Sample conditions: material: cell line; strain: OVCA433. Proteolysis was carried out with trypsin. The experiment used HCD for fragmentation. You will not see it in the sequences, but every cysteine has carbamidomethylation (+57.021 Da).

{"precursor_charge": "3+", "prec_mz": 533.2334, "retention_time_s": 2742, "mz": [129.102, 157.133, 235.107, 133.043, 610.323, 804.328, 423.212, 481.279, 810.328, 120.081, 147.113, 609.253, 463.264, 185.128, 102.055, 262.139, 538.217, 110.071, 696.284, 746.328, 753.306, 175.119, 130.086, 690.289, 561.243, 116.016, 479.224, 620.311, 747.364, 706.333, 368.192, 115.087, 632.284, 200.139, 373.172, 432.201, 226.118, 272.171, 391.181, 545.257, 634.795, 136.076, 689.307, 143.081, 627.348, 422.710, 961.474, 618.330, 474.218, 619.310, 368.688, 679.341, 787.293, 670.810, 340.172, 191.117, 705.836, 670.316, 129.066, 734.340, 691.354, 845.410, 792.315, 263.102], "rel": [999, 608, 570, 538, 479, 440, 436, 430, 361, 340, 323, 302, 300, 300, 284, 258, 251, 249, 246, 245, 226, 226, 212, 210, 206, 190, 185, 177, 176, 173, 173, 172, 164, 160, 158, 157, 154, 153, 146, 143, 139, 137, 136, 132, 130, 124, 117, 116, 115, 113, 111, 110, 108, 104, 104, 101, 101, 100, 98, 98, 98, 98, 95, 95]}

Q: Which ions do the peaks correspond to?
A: 147.11 y1 | 262.14 y2 | 391.18 y3 | 538.22 y4 | 609.25 y5 | 696.28 y6 | 753.31 y7 | 810.33 y8 | 129.10 y1-H2O | 130.09 y1-NH3 | 373.17 y3-H2O | 474.22 y4-CH4SO | 545.26 y5-CH4SO | 632.28 y6-CH4SO | 689.31 y7-CH4SO | 746.33 y8-CH4SO | 792.32 y8-H2O | 368.19 b4-H2O | 481.28 b5-H2O | 610.32 b6-H2O | 102.06 a1 | 133.04 imm. C(cam)

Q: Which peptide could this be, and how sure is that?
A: EGAKLECGGSAM[+15.9949]EDK
Posterior probability: 0.99